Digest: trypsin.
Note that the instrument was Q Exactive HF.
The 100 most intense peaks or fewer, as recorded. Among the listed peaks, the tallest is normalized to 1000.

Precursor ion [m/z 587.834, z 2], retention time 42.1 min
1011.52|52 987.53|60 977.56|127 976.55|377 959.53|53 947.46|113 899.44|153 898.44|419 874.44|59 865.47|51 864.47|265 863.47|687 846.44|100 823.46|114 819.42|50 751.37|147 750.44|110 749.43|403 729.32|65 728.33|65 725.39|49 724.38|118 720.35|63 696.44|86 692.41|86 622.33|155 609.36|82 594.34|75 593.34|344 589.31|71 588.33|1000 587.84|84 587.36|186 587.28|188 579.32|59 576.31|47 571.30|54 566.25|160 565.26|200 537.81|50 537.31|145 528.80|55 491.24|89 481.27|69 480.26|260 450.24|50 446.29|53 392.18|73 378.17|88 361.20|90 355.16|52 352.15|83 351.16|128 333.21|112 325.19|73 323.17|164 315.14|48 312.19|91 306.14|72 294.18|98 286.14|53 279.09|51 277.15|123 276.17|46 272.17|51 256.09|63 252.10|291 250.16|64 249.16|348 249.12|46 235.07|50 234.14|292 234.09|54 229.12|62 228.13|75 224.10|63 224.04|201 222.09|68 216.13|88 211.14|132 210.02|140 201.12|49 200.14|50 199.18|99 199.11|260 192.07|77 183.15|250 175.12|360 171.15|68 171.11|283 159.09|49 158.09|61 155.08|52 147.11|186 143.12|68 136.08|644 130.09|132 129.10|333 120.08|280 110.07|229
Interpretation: TPLNGVIGFTR
Match confidence: secure
Runners-up: -
Modifications: none | Chemical formula: C53H87N15O15 | Share of listed intensity explained: 34% | Cleavages seen: 9 of 10 | Measured neutral mass: 1173.653 Da | Residues the ladder does not order: G8-F9
Peak labels: 120.08 imm(F), 158.09 y1-NH3, 171.11 a2, 175.12 y1, 199.11 b2, 276.17 y2, 294.18 b3-H2O, 306.14 int GFT, 312.19 b3, 325.19 int PLN, 480.26 y4, 528.80 y10-NH3++, 537.31 y10++, 537.81 y10++ 13C, 576.31 y5-NH3, 579.32 p-NH3++, 593.34 y5, 594.34 y5 13C, 692.41 y6, 749.43 y7, 750.44 y7 13C, 846.44 y8-NH3, 863.47 y8, 864.47 y8 13C, 865.47 y8 13C2, 959.53 y9-NH3, 976.55 y9, 977.56 y9 13C
Probable second peptide in the scan: YLFENYAVR, charge 2, m/z 587.80; its peaks: 277.15 b2, 622.33 y5, 751.37 y6, 898.44 y7, 1011.52 y8